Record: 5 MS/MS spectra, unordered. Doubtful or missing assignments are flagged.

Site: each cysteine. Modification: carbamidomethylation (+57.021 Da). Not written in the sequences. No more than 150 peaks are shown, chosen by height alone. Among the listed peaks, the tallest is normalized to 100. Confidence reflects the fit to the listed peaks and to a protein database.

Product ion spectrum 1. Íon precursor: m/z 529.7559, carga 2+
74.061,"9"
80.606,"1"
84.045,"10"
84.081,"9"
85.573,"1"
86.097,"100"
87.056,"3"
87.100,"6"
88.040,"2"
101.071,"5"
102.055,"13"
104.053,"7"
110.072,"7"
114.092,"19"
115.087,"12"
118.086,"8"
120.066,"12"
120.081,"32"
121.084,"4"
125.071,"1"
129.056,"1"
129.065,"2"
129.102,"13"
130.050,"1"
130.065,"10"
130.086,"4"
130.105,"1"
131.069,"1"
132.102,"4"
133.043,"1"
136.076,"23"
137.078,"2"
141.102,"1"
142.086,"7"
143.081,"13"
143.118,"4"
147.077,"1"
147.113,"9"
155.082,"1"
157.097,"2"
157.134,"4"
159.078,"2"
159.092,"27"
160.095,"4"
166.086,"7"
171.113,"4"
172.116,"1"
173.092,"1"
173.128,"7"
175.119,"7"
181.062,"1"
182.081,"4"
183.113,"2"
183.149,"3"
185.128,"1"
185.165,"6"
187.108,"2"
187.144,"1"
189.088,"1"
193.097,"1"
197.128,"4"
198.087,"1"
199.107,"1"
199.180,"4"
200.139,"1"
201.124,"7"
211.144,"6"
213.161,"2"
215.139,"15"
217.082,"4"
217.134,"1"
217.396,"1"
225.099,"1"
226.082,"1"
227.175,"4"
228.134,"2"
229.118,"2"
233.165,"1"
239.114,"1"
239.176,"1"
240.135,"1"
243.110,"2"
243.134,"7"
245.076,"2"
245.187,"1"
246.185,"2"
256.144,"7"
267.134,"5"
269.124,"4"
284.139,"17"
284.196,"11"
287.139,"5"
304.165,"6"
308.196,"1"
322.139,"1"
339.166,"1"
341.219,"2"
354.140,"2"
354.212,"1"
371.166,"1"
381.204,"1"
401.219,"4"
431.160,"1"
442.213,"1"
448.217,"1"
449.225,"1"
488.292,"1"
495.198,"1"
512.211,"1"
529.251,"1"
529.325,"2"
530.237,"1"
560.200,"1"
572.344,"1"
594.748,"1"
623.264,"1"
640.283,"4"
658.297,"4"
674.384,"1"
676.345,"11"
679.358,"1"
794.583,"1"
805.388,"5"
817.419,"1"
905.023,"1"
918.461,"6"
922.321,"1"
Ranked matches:
- QNGAWTPWV, 0.55
- another sequence or form, 0.45
Annotated peaks:
ion	m/z
y1	118.086
y2	304.165
y3	401.219
b2	243.110
b4	371.166
b6	658.297
b2-H2O	225.099
b2-NH3	226.082
b4-NH3	354.140
b6-H2O	640.283
a1	101.071
imm T	74.061
imm Q-NH3	84.045
imm N	87.056
imm W	159.092
imm W+i	160.095

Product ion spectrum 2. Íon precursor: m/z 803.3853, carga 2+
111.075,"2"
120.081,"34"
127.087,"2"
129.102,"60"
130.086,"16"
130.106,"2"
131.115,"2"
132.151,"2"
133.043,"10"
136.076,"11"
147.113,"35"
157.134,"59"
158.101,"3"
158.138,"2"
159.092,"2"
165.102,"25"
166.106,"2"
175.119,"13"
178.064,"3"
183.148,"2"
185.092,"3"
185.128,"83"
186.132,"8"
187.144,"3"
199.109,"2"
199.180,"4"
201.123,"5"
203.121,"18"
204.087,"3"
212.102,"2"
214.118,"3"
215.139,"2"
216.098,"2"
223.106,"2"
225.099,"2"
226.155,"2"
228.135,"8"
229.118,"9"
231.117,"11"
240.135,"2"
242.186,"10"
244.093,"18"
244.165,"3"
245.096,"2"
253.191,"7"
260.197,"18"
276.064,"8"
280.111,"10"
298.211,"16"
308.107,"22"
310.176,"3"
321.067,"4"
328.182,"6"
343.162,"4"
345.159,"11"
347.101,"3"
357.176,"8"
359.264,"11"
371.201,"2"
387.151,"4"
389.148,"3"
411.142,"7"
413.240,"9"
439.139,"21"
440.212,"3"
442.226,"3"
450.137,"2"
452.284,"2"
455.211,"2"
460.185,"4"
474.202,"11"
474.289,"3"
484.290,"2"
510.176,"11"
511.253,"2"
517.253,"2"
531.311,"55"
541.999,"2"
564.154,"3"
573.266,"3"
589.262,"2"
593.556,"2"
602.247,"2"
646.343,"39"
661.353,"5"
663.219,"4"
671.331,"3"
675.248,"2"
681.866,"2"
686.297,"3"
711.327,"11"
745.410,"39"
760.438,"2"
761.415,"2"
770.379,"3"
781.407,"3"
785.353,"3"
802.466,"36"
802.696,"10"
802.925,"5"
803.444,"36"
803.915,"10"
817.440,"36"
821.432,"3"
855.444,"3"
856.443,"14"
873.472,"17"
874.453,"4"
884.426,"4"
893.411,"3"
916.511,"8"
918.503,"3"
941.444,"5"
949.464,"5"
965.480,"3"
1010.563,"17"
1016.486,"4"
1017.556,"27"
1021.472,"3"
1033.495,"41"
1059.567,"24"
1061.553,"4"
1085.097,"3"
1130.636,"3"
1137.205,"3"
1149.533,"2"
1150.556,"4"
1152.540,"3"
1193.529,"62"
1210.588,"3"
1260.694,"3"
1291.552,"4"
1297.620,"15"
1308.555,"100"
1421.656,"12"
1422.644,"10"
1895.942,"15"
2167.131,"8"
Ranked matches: unassigned

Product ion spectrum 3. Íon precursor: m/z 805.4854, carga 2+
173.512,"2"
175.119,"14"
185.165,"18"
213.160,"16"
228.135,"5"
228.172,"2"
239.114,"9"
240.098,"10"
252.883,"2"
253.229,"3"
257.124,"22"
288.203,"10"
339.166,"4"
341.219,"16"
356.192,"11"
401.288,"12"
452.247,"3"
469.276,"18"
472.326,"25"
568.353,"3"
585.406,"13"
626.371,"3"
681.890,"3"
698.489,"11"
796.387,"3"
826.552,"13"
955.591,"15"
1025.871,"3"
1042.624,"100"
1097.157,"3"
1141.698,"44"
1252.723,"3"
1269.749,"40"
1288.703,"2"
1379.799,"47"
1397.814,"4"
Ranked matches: no confident match

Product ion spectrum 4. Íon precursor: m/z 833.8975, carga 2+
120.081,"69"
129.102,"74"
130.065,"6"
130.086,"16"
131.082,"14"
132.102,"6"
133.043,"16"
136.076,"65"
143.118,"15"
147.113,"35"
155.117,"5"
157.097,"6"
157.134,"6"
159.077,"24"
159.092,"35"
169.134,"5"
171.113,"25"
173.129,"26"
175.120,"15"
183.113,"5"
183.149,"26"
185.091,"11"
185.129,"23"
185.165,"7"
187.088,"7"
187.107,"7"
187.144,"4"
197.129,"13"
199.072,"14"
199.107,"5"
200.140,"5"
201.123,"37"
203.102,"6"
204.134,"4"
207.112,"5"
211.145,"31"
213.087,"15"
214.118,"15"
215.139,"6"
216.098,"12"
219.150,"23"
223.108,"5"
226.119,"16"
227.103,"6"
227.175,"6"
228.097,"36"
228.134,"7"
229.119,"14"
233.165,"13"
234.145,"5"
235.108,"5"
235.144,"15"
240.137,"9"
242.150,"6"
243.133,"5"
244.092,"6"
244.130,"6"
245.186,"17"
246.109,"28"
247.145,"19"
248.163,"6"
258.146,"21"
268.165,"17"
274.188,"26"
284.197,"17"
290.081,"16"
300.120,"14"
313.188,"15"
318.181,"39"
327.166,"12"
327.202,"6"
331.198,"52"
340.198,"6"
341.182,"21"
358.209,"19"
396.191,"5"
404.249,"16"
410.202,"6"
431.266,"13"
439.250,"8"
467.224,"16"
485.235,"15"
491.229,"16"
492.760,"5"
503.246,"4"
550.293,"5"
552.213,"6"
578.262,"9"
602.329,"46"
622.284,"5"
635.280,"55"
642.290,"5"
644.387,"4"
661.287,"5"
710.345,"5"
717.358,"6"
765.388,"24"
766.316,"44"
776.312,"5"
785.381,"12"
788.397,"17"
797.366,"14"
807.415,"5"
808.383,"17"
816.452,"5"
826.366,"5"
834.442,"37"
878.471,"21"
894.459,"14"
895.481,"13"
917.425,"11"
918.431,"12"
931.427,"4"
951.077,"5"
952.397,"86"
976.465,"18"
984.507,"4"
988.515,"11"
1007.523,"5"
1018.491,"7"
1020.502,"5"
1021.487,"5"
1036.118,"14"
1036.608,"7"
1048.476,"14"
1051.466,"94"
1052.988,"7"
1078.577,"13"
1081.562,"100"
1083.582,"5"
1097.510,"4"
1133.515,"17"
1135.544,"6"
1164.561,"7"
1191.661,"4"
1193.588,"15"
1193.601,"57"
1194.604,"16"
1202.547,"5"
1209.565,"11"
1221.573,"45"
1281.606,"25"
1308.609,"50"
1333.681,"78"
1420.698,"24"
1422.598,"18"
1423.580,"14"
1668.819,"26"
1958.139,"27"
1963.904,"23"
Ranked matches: no peptide assigned

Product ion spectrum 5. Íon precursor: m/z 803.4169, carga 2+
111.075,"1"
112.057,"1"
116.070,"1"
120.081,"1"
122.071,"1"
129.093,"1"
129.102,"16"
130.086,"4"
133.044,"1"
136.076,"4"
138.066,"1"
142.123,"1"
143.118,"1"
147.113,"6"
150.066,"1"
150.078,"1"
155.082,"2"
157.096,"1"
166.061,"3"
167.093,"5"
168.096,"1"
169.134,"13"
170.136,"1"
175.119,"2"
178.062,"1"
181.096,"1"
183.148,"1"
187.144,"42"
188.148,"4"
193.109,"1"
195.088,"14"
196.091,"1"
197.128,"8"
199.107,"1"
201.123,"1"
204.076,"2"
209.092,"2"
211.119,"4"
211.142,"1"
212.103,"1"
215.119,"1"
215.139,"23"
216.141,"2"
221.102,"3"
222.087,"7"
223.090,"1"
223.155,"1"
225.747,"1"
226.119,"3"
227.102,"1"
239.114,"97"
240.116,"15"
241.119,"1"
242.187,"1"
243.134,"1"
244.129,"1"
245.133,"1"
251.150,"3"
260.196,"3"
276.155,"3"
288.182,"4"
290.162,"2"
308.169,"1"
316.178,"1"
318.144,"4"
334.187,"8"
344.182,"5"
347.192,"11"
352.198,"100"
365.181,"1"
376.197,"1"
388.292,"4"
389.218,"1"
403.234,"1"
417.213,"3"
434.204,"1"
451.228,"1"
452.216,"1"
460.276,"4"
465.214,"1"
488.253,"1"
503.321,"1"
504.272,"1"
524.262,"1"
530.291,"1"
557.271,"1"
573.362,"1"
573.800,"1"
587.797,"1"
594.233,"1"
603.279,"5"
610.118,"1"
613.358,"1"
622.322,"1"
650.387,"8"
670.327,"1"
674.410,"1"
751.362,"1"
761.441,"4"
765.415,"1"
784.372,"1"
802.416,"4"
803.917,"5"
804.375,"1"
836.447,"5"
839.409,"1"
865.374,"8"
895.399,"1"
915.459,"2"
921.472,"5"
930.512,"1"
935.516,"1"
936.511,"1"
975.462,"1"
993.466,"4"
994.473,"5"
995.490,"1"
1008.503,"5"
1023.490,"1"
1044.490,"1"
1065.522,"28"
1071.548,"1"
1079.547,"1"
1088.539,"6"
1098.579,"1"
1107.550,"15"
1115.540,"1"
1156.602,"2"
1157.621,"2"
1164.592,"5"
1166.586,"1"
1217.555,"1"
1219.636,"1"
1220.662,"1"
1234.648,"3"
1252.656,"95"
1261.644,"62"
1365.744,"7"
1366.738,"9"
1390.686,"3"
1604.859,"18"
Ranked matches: none found

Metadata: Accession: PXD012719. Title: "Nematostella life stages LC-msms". Sampled organism(s): Nematostella vectensis. Digestion: trypsin. The experiment used Q Exactive as its mass spectrometer. Fragments with a clear isotope pattern were recalculated as singly charged ions.